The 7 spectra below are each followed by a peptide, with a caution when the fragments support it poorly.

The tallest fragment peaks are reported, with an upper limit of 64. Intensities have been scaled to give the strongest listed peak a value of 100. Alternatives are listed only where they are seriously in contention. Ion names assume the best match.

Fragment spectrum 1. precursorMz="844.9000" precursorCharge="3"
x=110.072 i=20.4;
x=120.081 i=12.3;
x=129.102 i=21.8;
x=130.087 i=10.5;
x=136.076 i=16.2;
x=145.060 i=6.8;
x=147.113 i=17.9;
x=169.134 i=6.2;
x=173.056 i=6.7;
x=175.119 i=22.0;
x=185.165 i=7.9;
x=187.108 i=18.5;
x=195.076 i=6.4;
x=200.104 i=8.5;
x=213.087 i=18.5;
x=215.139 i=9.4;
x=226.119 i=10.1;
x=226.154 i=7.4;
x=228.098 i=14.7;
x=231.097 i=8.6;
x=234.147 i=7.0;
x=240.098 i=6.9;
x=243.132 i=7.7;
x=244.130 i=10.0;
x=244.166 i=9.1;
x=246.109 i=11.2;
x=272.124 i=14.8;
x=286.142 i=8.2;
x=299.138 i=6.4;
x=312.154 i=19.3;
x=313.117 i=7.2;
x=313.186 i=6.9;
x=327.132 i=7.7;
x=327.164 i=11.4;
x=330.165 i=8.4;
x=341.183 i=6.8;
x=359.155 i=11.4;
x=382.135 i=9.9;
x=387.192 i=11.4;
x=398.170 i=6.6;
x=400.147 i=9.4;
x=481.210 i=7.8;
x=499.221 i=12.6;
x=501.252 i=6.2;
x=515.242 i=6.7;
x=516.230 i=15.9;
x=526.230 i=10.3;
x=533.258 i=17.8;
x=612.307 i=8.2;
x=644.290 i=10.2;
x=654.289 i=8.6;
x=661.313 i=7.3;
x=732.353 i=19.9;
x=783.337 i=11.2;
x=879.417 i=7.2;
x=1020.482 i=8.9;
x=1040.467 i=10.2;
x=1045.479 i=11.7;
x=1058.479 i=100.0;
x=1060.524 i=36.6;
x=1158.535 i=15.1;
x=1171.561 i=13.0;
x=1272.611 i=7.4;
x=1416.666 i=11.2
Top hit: no reliable match
Precursor neutral mass: 2531.678 Da

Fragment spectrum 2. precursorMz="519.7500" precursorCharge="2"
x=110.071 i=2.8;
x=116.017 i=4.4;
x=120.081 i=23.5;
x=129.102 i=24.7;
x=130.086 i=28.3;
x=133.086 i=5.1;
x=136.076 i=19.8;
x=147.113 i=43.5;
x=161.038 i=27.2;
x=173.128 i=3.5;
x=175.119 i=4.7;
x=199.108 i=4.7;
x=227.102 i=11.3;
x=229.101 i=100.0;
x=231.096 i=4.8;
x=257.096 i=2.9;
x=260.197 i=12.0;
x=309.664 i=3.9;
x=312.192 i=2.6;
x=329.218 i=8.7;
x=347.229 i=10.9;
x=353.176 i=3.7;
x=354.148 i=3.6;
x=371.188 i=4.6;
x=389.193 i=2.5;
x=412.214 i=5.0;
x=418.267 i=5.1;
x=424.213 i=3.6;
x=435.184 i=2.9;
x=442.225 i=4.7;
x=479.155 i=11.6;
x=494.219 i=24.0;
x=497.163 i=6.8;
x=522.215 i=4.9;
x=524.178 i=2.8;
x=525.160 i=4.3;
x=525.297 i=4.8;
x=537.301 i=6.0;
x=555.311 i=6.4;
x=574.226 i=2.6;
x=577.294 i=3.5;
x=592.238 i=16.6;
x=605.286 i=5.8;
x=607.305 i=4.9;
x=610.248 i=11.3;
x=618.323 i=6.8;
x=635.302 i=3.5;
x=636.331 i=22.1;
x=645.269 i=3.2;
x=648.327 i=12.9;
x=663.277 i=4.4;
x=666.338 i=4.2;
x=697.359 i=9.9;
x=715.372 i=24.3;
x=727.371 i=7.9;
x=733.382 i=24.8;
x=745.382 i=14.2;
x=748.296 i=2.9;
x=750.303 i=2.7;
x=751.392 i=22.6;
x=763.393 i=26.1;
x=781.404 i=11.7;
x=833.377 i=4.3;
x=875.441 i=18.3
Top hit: no peptide assigned
Precursor neutral mass: 1037.485 Da

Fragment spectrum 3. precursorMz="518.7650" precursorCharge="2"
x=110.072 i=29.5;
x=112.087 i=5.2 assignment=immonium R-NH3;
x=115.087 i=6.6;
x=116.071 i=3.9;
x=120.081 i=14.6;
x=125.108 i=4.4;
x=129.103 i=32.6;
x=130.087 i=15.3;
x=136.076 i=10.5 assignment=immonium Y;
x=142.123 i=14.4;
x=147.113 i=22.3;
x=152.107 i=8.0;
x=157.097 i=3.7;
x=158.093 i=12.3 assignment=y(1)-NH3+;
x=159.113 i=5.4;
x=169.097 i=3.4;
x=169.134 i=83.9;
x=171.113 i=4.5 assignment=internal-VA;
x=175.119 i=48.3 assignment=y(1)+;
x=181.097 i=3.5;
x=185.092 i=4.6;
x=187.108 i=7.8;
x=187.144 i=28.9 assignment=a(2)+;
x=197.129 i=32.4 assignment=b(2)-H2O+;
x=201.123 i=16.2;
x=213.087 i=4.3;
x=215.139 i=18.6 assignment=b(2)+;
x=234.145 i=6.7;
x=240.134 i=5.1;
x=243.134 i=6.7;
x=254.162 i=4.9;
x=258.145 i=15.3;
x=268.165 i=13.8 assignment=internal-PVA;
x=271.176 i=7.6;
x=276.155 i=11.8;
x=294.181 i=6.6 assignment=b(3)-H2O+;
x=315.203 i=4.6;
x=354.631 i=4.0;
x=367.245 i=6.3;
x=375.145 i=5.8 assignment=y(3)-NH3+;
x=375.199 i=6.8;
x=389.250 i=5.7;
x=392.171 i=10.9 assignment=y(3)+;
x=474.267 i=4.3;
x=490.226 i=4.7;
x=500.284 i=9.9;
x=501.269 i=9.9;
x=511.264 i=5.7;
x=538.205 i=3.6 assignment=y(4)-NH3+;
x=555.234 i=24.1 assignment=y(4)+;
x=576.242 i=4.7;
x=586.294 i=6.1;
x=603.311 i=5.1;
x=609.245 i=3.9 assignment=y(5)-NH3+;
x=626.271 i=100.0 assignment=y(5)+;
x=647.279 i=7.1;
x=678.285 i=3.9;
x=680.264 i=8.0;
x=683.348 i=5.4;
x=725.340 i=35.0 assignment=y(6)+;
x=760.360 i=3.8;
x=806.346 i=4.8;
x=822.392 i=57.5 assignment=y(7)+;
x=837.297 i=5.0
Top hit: LTPVAYGC[Carbamidomethyl]R [very high, 98%]
Intensity explained: 48%; Precursor neutral mass: 1035.515 Da

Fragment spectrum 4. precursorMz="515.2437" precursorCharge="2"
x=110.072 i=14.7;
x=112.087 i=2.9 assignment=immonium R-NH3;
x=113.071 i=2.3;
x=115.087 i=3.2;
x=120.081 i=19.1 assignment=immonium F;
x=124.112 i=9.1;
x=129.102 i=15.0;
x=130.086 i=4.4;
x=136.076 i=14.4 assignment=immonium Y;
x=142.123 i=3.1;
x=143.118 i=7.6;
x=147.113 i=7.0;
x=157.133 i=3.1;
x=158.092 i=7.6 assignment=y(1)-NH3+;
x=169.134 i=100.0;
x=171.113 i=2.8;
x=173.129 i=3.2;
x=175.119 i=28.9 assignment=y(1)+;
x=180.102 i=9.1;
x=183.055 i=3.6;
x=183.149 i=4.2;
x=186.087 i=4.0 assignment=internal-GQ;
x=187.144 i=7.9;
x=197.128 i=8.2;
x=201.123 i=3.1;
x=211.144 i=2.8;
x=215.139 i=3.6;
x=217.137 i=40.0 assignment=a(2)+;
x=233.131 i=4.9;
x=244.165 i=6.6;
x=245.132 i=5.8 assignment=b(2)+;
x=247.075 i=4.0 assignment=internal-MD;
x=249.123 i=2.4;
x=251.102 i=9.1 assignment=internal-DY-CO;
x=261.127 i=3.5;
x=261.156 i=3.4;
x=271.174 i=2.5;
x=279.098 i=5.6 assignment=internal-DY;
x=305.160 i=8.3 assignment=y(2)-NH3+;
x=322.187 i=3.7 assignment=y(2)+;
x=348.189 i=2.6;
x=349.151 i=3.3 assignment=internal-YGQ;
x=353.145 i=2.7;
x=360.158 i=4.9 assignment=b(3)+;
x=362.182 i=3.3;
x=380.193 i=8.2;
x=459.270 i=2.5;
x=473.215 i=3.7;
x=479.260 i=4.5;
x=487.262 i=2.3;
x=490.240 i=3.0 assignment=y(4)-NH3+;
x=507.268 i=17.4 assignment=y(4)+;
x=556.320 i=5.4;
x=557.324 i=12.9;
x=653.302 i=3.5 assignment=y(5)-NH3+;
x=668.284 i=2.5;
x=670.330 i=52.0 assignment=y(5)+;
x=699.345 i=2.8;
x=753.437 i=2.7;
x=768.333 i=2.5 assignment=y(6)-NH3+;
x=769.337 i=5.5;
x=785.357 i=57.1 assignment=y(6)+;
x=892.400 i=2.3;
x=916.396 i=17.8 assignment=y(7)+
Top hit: LMDYGQFR [very high, 98%]
Intensity explained: 51%; Precursor neutral mass: 1028.473 Da

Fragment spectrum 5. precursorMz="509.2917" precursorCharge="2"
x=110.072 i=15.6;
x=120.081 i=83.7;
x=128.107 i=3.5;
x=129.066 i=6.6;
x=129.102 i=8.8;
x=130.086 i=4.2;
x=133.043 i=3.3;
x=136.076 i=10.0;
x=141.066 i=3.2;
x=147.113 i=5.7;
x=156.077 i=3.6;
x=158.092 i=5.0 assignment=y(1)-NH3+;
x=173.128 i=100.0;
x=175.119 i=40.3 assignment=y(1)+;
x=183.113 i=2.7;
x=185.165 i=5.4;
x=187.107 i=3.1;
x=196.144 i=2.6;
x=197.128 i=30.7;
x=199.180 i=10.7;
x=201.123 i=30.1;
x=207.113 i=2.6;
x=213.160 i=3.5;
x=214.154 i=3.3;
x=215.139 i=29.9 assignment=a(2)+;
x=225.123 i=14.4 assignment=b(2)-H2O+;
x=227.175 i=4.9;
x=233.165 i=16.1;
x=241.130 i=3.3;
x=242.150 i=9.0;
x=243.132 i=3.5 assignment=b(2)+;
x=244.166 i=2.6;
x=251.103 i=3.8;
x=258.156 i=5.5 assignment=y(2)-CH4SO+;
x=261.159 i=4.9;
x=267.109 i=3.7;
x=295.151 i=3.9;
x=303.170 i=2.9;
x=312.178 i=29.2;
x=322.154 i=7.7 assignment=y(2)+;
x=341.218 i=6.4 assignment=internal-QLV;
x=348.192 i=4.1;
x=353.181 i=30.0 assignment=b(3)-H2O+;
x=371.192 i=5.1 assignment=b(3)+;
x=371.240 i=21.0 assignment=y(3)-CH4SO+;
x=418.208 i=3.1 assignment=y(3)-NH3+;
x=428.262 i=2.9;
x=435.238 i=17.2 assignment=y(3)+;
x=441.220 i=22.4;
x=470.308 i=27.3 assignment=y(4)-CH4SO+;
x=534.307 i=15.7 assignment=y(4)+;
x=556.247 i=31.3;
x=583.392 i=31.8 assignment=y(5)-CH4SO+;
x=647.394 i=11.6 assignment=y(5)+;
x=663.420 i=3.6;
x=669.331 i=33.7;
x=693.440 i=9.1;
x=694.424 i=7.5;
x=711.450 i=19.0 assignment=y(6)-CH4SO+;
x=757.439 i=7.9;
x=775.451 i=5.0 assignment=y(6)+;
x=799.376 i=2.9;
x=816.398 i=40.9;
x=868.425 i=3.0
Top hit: ELQLVIM[Oxidation]R [high, 95%]
Intensity explained: 33%; Precursor neutral mass: 1016.569 Da

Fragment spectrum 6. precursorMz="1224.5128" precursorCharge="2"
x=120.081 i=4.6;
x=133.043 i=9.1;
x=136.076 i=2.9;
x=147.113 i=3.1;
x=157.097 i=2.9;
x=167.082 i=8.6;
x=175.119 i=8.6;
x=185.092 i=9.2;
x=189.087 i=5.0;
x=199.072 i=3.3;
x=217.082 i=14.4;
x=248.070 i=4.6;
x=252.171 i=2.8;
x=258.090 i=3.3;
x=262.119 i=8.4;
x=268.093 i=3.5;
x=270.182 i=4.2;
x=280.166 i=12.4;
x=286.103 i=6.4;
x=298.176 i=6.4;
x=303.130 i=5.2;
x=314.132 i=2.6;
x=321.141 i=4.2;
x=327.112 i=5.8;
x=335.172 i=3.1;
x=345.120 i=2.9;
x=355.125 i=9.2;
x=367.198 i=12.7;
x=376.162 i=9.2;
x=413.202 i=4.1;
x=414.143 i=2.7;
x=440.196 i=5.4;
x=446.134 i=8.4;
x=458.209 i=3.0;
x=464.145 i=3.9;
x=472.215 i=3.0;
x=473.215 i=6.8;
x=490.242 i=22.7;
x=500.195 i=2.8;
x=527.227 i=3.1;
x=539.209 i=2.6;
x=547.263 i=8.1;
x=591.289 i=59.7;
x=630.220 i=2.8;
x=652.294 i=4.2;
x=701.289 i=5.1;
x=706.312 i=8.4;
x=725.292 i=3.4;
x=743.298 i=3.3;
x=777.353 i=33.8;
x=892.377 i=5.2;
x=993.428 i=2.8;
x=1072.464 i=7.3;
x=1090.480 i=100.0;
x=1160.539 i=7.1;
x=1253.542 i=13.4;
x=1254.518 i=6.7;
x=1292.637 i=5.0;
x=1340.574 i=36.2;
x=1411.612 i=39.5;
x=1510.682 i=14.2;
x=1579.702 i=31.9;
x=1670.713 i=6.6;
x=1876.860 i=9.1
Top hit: unknown
Precursor neutral mass: 2447.011 Da

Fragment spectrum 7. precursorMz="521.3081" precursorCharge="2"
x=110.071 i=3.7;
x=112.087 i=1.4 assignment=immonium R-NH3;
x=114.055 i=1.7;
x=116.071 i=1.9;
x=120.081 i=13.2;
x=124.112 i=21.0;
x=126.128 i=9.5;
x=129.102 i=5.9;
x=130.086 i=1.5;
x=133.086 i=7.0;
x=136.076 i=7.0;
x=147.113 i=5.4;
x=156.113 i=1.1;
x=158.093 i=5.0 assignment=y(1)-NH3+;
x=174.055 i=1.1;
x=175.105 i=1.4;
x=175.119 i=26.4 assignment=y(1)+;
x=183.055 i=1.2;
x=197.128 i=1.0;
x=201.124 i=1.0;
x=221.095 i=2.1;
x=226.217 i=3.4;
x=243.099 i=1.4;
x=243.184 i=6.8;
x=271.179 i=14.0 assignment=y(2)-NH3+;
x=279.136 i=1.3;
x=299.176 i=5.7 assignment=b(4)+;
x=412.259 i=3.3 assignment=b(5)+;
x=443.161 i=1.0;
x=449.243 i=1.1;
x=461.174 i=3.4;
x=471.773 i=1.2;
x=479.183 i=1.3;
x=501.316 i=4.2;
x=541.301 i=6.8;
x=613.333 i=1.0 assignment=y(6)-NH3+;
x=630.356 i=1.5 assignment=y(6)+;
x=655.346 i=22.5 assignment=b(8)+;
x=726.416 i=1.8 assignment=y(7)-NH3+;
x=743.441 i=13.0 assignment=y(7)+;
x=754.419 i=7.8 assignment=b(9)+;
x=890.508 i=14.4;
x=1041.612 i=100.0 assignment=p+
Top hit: AGLGLDAGVLR [low, 45%]
Precursor neutral mass: 1040.602 Da

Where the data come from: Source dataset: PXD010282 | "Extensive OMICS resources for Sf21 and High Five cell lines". Organisms in this study: Spodoptera frugiperda and Trichoplusia ni. Digest: trypsin. These are deconvoluted peaks, so an ion of higher charge, the precursor included, can appear at its 1+ m/z.